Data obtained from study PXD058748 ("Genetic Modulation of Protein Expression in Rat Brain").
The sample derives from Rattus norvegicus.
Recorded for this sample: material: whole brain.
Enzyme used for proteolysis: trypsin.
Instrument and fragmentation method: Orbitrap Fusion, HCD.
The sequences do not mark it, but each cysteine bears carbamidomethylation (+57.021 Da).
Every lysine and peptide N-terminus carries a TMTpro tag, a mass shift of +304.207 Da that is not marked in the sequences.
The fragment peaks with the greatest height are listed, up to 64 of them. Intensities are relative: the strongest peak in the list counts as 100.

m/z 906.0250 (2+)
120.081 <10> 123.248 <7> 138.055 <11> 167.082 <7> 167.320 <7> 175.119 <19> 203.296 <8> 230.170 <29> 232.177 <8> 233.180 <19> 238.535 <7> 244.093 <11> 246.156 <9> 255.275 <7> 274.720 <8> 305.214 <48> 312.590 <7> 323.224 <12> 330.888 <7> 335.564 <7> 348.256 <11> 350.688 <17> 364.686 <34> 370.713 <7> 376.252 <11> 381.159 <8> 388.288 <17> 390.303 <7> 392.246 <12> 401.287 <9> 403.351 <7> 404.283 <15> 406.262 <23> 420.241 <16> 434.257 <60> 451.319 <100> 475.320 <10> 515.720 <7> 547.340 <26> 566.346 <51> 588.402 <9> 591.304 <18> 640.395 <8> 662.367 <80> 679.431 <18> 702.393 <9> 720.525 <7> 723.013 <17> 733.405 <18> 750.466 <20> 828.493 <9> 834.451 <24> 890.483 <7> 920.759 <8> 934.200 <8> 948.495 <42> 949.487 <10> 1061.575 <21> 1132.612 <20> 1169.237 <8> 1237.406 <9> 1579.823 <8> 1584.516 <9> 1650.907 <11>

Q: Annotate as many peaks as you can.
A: 451.319 y1, 566.346 y2, 679.431 y3, 750.466 y4, 434.257 b1, 547.340 b2, 662.367 b3, 733.405 b4, 834.451 b5, 948.495 b6, 1061.575 b7, 1132.612 b8, 406.262 a1, 305.214 tag ion

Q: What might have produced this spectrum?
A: ELDATNIAIDK (prob. 99%)